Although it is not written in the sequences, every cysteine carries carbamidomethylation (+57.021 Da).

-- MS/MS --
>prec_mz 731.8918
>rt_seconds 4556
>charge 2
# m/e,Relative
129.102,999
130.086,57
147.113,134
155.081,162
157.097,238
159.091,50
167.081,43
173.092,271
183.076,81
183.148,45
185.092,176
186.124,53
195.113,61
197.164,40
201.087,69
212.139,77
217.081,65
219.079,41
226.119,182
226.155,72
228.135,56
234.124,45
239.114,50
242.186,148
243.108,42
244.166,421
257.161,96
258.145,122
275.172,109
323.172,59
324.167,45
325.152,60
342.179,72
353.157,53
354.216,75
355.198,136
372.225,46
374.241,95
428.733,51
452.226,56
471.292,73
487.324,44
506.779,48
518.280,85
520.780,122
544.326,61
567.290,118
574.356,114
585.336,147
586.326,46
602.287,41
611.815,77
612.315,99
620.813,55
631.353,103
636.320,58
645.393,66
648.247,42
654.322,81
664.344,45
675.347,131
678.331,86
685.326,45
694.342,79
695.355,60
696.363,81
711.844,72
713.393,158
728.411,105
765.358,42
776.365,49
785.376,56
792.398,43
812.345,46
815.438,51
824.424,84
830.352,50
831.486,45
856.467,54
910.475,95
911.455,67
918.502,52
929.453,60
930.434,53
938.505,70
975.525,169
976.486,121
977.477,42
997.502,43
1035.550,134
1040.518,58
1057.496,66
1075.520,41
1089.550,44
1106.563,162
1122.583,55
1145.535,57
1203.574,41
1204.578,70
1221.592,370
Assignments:
  147.11 y1 +K
  275.17 y2 +Q
  374.24 y3 +V
  487.32 y4 +L
  574.36 y5 +S
  645.39 y6 +A
  918.50 y8 +SW
  975.53 y9 +G
  1106.56 y10 +M
  1221.59 y11 +N[+0.9840]
  675.35 y12(2+) +K
  242.19 b2 +IK
  129.10 y1-18
  130.09 y1-17
  257.16 y2-18
  258.15 y2-17
  1203.57 y11-18
  159.09 imm(W)
Call: IKN[+0.9840]MGSWASLVQK, probability 0.99
Formula: C65H107N17O19S; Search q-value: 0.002; Protein's organism: Homo sapiens; Observed mass: 1461.769 Da

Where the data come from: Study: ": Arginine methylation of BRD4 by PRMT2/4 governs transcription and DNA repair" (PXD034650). Biological source: Homo sapiens. The sample: strain: HEK293T; material: Myc-BRD4 immunoprecipitate gel band; genotype: overexpression of Myc-BRD4. Peptides were generated by digestion with trypsin. Fragment spectra were generated by HCD and measured on Orbitrap Fusion Lumos.